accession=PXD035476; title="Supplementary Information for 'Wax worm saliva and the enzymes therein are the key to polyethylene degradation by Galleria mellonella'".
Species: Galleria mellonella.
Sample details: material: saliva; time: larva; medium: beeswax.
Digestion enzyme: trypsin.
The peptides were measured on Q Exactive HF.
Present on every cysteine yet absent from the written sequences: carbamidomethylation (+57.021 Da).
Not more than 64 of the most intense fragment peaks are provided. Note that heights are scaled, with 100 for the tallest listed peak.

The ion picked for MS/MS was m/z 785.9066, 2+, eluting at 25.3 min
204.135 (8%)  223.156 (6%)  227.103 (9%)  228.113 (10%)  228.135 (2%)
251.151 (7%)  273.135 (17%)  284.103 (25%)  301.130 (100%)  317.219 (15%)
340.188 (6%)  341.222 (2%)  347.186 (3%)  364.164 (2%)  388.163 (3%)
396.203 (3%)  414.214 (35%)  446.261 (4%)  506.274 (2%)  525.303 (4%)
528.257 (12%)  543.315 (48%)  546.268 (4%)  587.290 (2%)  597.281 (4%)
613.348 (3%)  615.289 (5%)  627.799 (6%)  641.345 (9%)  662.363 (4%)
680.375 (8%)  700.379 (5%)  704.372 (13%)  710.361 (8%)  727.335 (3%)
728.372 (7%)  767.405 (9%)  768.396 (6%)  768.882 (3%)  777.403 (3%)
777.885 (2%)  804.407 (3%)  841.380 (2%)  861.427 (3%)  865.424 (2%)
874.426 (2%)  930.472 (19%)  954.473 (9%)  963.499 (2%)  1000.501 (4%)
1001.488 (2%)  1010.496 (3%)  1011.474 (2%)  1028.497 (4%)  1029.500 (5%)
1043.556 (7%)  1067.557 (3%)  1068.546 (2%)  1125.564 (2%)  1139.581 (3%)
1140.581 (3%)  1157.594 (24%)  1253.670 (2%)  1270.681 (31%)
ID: YHLNIYSHPELGK, 99%
Modifications: none
Elemental formula: C73H107N19O20
Calculated mass: 1569.7940 Da
Precursor error: +3.0 ppm
Bond coverage: 11 of 12
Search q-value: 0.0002
Measured neutral mass: 1569.799 Da
Annotated peaks:
204.135 (8%)[y2]  223.156 (6%)[HL-CO internal]  227.103 (9%)[PE internal]  228.113 (10%)[unknown]  228.135 (2%)[LN internal]
251.151 (7%)[HL internal]  273.135 (17%)[a2]  284.103 (25%)[unknown]  301.130 (100%)[b2]  317.219 (15%)[y3]
340.188 (6%)[PEL internal]  341.222 (2%)[unknown]  347.186 (3%)[unknown]  364.164 (2%)[HPE internal]  388.163 (3%)[YSH internal]
396.203 (3%)[b3-H2O]  414.214 (35%)[b3]  446.261 (4%)[y4]  506.274 (2%)[unknown]  525.303 (4%)[y5-H2O]
528.257 (12%)[b4]  543.315 (48%)[y5]  546.268 (4%)[unknown]  587.290 (2%)[unknown]  597.281 (4%)[unknown]
613.348 (3%)[a5]  615.289 (5%)[unknown]  627.799 (6%)[b10²⁺]  641.345 (9%)[b5]  662.363 (4%)[y6-H2O]
680.375 (8%)[y6]  700.379 (5%)[unknown]  704.372 (13%)[y12²⁺]  710.361 (8%)[unknown]  727.335 (3%)[unknown]
728.372 (7%)[unknown]  767.405 (9%)[y7]  768.396 (6%)[unknown]  768.882 (3%)[unknown]  777.403 (3%)[unknown]
777.885 (2%)[unknown]  804.407 (3%)[b6]  841.380 (2%)[unknown]  861.427 (3%)[unknown]  865.424 (2%)[unknown]
874.426 (2%)[unknown]  930.472 (19%)[y8]  954.473 (9%)[unknown]  963.499 (2%)[unknown]  1000.501 (4%)[a8]
1001.488 (2%)[unknown]  1010.496 (3%)[b8-H2O]  1011.474 (2%)[b8-NH3]  1028.497 (4%)[b8]  1029.500 (5%)[b8 13C]
1043.556 (7%)[y9]  1067.557 (3%)[unknown]  1068.546 (2%)[unknown]  1125.564 (2%)[unknown]  1139.581 (3%)[y10-H2O]
1140.581 (3%)[y10-NH3]  1157.594 (24%)[y10]  1253.670 (2%)[unknown]  1270.681 (31%)[y11]